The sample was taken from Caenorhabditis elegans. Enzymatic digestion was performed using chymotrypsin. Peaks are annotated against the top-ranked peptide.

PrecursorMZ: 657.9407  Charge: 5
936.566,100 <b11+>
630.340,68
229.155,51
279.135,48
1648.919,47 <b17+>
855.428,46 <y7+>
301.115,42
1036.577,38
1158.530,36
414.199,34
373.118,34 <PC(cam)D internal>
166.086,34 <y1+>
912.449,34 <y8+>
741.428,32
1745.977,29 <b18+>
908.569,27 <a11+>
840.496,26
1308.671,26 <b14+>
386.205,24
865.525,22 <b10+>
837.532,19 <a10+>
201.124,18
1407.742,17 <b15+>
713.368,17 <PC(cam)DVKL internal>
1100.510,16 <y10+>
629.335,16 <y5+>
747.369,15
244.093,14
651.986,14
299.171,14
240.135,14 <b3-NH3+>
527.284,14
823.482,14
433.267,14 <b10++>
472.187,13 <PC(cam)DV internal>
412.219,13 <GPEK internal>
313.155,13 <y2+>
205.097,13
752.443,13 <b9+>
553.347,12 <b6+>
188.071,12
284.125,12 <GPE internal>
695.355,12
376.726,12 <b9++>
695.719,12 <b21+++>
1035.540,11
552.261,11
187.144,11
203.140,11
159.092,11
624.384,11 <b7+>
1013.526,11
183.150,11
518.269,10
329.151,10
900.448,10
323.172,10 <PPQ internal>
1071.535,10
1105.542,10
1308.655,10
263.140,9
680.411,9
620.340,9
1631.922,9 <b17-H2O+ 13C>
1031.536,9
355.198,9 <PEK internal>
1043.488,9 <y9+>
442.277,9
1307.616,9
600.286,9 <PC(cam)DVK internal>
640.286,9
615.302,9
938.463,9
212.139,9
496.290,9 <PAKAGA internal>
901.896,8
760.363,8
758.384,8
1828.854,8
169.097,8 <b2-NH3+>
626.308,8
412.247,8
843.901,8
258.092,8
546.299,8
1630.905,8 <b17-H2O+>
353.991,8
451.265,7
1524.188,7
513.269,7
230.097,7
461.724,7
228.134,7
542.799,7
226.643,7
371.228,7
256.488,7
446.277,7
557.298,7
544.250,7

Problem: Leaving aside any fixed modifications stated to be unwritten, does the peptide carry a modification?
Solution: Yes, the peptide carries carbamidomethylation on C13.

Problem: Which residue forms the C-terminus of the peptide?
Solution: F (phenylalanine).

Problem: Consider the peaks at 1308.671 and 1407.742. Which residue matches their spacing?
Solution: Gap 99.071: valine (V), residue mass 99.068.

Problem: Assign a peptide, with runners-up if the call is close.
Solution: KGAPAKAGAIAPC(cam)DVKLPPQNTGMGPEKTSFF (99%)

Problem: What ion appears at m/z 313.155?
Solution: At m/z 313.155 the ion is y2+, which denotes the last 2 residues (FF), charge 1+.

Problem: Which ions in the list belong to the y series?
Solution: y1, y2, y5, y7, y8, y9 and y10.